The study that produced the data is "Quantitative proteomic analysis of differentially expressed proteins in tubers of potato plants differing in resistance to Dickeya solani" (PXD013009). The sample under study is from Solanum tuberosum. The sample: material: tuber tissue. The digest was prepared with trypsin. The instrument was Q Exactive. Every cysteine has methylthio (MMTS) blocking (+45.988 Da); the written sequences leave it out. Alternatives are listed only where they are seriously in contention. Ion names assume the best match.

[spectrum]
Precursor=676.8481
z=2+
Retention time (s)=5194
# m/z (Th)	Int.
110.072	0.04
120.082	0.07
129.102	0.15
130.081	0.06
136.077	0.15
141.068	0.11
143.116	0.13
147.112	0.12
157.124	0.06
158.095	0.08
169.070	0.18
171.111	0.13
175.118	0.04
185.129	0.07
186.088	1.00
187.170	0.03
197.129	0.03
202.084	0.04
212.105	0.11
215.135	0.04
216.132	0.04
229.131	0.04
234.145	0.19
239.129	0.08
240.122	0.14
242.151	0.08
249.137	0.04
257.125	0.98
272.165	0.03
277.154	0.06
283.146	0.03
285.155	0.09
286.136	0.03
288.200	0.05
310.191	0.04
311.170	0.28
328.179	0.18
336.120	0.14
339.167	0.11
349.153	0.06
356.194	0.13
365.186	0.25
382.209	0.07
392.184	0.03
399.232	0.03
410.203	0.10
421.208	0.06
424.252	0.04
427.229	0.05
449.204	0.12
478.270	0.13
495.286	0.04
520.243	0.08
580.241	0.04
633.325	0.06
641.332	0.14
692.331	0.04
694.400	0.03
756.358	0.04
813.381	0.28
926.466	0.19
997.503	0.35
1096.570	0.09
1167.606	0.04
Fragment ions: y1-H2O at 129.102, immonium Y at 136.077, y1 at 147.112, a2 at 158.095, AV internal at 171.111, AL internal at 185.129, b2 at 186.088, y2-H2O at 216.132, a3 at 229.131, y2 at 234.145, AVA internal at 242.151, b3 at 257.125, YL internal at 277.154, NAV internal at 285.155, GDY internal at 336.120, b4-NH3 at 339.167, b4 at 356.194, y3 at 365.186, DYL internal at 392.184, b5-NH3 at 410.203, b5 at 427.229, LGDY internal at 449.204, y4 at 478.270, y5 at 641.332, y6 at 756.358, y7 at 813.381, y8 at 926.466, y9 at 997.503, y10 at 1096.570, y11 at 1167.606
Peptide matches:
1. ANAVALGDYLMSK | secure, 99%
Modifications: none | Monoisotopic mass: 1351.6806 Da | Matched intensity: 69% | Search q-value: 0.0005 | Protein match: Serine hydroxymethyltransferase (KY290_025632, A0ABQ7UW94) | Protein positions: 320-332 | Organism: Solanum tuberosum | Observed mass: 1351.682 Da | Order not fixed by the main ion series: A1-N2